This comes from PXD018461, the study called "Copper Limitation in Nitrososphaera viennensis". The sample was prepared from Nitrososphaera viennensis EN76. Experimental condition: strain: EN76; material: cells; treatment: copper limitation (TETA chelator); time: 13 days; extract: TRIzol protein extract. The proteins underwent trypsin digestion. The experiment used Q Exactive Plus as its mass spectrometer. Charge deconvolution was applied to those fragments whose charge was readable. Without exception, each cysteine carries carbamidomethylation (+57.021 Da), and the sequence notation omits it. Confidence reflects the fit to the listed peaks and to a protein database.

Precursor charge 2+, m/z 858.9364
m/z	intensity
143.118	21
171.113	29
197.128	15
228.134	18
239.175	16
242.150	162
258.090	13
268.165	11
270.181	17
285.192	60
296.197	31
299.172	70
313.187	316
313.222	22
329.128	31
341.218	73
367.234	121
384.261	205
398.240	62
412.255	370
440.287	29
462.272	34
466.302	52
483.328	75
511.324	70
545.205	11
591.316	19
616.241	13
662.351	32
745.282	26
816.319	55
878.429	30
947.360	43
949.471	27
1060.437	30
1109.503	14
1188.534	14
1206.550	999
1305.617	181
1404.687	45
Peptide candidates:
  AGLAVVPCASEAEAMLK, probability 99%
Chemical formula: C73H125N19O24S2
Calculated mass: 1715.8586 Da
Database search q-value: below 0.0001
Protein match: GTP binding protein (NVIE_013600, A0A060HG46)
Residues: 254-270
Protein's organism: Nitrososphaera viennensis
Observed mass: 1715.858 Da
Order not fixed by the main ion series: A1-L3, S10-E11, A14-K17
What each peak is: y11 = 1206.550, b5 = 412.255, b4 = 313.187, a5 = 384.261, y12 = 1305.617, b3 = 242.150, int(AVVP) = 367.234, a6 = 483.328, int(GLAV) = 341.218, b6 = 511.324, a4 = 285.192, y13 = 1404.687, y4 = 462.272, y6 = 662.351, int(VVP) = 296.197, int(PCA) = 329.128, y8 = 878.429, int(GL) = 171.113, y9 = 949.471, int(GL-CO) = 143.118, y5 = 591.316, int(AVV) = 270.181, int(VP) = 197.128, y10 = 1109.503, y11-H2O = 1188.534, int(PC) = 258.090, int(PCASEA) = 616.241, int(PCASE) = 545.205